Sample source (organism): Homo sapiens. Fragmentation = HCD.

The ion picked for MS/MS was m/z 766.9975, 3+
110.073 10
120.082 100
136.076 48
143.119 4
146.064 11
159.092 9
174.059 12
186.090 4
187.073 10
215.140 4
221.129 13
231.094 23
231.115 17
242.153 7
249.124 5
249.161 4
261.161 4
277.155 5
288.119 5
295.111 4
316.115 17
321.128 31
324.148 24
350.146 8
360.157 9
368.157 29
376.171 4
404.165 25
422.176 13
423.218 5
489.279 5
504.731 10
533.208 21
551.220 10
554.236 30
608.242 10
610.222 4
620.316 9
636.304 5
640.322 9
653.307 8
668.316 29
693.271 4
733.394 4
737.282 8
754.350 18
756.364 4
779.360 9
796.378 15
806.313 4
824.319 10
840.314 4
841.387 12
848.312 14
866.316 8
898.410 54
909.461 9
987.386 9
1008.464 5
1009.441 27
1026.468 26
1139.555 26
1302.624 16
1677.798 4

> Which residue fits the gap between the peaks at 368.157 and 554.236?
A gap of 186.079 fits tryptophan (W), residue mass 186.079.

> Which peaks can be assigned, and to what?
- 110.073: H immonium
- 120.082: F immonium
- 136.076: Y immonium
- 146.064: a1
- 159.092: W immonium
- 174.059: b1
- 186.090: int(QG)
- 187.073: int(EG)
- 221.129: int(FT-CO)
- 231.115: int(FT-H2O)
- 242.153: int(LQ)
- 249.124: int(FT)
- 249.161: int(YL-CO)
- 277.155: int(YL)
- 288.119: int(TEG)
- 295.111: int(MY)
- 316.115: int(EGE)
- 321.128: b2
- 324.148: int(WH)
- 350.146: y3-H2O
- 368.157: y3
- 404.165: b3-H2O
- 422.176: b3
- 423.218: int(VWH)
- 504.731: y9-H2O++
- 533.208: b4-H2O
- 551.220: b4
- 554.236: y4
- 608.242: b5
- 653.307: y5
- 737.282: b6
- 754.350: y6
- 841.387: y7
- 848.312: b7-H2O
- 898.410: y8
- 1008.464: y9-H2O
- 1009.441: y9-NH3
- 1026.468: y9
- 1139.555: y10
- 1302.624: y11

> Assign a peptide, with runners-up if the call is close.
1. [+42.0106]-MFTEGEEMYLQGSTVWHPD [0.99]

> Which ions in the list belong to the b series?
b1, b2, b3, b4, b5 and b6.

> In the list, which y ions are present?
y3, y4, y5, y6, y7, y8, y9, y10 and y11.